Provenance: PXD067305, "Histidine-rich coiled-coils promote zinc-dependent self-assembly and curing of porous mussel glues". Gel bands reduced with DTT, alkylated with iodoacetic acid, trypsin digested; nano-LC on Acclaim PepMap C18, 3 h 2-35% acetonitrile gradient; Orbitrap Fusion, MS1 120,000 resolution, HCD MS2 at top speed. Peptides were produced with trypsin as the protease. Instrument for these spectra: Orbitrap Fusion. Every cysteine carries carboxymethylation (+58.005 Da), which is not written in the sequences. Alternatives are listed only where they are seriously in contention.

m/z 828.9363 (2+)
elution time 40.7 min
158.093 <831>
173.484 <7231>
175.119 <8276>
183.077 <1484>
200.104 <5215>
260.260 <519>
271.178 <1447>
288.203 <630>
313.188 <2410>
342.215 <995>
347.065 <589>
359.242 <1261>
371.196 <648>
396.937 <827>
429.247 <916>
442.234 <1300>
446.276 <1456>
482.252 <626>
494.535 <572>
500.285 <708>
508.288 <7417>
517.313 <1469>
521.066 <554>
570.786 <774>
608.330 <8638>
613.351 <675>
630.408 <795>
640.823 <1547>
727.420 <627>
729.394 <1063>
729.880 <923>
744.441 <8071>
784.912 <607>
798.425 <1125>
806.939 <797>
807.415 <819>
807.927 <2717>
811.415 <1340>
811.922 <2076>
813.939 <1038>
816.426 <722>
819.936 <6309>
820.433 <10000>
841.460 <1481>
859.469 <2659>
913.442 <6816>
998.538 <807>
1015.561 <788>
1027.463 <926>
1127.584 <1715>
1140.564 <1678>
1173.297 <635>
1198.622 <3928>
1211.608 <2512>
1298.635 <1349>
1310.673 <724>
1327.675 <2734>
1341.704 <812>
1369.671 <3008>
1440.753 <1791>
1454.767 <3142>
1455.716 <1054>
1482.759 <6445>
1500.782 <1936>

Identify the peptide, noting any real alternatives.
  AQLEAERDNLASALR [near certain, 99%]

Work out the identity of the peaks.
175.119 y1+, 288.203 y2+, 359.242 y3+, 446.276 y4+, 517.313 y5+, 744.441 y7+, 859.469 y8+, 1015.561 y9+, 508.288 y9++, 608.330 y11++, 729.394 y13++, 200.104 b2+, 313.188 b3+, 442.234 b4+, 798.425 b7+, 913.442 b8+, 1140.564 b10+, 570.786 b10++, 1211.608 b11+, 1298.635 b12+, 1369.671 b13+, 1482.759 b14+, 158.093 y1-NH3+, 271.178 y2-NH3+, 342.215 y3-NH3+, 429.247 y4-NH3+, 500.285 y5-NH3+, 727.420 y7-NH3+, 841.460 y8-H2O+, 998.538 y9-NH3+, 1127.584 y10-NH3+, 1198.622 y11-NH3+, 1327.675 y12-NH3+, 1440.753 y13-NH3+, 784.912 y14-NH3++, 183.077 b2-NH3+, 640.823 b12-H2O++, 1454.767 a14+, 819.936 prec-H2O++, 820.433 prec-NH3++, 371.196 int. QLE